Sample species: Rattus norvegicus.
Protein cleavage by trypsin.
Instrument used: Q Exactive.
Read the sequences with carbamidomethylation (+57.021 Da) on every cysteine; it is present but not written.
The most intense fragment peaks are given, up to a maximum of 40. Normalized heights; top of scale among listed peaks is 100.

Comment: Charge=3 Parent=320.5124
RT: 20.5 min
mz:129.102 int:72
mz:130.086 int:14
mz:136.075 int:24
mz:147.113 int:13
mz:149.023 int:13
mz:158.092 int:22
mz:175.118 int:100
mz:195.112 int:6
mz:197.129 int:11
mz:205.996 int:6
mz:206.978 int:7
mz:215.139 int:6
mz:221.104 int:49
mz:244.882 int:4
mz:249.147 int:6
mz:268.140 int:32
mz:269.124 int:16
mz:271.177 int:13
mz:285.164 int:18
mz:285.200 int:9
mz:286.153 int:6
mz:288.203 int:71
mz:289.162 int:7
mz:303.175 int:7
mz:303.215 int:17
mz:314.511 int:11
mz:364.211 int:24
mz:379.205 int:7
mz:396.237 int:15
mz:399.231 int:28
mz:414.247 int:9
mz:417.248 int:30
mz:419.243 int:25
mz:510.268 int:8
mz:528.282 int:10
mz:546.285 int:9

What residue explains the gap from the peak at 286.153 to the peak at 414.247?
The two peaks differ by 128.094; this matches lysine (K), residue mass 128.095.

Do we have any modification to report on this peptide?
No modifications to list.

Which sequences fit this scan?
ERKEELR
Confidence in the match: 90%

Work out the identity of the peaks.
y1 = 175.118; y2 = 288.203; b2-H2O = 268.140; y3 = 417.248; y3-H2O = 399.231; y1-NH3 = 158.092; b2-NH3 = 269.124; b3-H2O = 396.237; y2-NH3 = 271.177; precursor-H2O+++ = 314.511; y4-H2O = 528.282; y4 = 546.285; b3 = 414.247; b2 = 286.153

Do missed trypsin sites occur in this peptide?
Missed after R2 and K3; count 2.

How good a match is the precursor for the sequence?
Calculated m/z 320.5138 implies an error of -4.4 ppm.

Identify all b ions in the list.
b2 and b3.

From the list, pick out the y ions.
y1, y2, y3 and y4.